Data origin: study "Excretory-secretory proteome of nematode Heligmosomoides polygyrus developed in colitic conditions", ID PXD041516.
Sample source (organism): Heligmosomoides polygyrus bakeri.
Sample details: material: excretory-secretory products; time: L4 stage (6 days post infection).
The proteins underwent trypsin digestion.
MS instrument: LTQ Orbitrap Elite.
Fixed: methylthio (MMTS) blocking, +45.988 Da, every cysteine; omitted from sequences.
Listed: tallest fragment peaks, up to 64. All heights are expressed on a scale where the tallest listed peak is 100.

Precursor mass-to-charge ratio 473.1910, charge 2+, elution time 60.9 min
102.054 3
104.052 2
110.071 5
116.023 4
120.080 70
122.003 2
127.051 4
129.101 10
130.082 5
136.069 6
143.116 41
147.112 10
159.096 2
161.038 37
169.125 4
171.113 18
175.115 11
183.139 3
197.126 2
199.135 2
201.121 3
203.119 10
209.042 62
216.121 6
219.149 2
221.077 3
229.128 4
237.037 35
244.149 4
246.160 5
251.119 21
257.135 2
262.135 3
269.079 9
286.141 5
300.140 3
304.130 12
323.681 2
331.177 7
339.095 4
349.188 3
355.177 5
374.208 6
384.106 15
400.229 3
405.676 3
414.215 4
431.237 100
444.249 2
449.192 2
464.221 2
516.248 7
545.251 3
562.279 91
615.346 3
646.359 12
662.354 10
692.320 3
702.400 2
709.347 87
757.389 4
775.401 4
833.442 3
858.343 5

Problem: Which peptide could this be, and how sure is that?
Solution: SCFMGQAR, probability 0.99

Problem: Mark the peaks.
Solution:
  431.24 y4+
  562.28 y5+
  709.35 y6+
  120.08 Imm-F
  209.04 a2+
  237.04 b2+
  384.11 b3+
  216.12 y4++
  355.18 y6++
  858.34 y7+
  414.22 y4-NH3+
  229.13 y2-NH3+
  545.25 y5-NH3+
  692.32 y6-NH3+
  104.05 Imm-M